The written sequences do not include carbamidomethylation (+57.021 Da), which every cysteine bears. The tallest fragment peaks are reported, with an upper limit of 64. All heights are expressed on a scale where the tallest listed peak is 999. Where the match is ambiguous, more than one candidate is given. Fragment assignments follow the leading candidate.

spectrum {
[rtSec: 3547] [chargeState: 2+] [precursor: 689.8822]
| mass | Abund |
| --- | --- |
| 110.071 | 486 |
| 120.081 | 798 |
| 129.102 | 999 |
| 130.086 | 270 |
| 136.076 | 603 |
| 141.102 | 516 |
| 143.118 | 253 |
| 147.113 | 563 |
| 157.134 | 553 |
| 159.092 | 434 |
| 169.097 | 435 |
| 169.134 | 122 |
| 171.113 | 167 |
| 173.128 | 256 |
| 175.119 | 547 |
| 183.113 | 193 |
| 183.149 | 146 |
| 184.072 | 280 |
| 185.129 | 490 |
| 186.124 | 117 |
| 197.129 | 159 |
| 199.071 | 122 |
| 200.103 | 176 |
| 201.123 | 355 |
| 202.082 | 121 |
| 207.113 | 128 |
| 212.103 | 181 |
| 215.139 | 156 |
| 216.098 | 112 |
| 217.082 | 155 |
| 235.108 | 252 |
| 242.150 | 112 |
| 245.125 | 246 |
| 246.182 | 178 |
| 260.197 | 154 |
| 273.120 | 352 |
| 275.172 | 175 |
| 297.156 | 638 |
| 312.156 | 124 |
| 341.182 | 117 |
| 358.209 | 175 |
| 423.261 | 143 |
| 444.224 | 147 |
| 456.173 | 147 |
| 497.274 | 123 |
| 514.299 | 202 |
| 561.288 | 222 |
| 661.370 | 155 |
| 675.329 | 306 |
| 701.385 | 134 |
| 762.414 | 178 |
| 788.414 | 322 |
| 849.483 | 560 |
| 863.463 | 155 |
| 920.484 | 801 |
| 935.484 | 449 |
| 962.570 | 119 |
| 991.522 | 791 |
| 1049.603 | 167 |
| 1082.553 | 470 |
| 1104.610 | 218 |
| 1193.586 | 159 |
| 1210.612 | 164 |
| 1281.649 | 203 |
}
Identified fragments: 129.102 is y(1)-H2O+, 130.086 is y(1)-NH3+, 136.076 is Imm-Y, 147.113 is y(1)+, 173.128 is a(2)+, 183.113 is b(2)-H2O+, 201.123 is b(2)+, 260.197 is y(2)+, 312.156 is b(3)-H2O+, 423.261 is y(3)+, 849.483 is y(8)+, 962.570 is y(9)+, 1049.603 is y(10)+
Rank 1: LSESLGGAQIYLK, probability 99%
PTMs: none | Calculated monoisotopic mass: 1377.7504 Da | Matched intensity: 24% | Cleavages seen: 7 of 12 | Residues whose order the peaks leave open: L1-S2, G6-I10

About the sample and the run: The peptides come from proteins digested with trypsin. How were the spectra acquired? On Orbitrap Exploris 480, using HCD.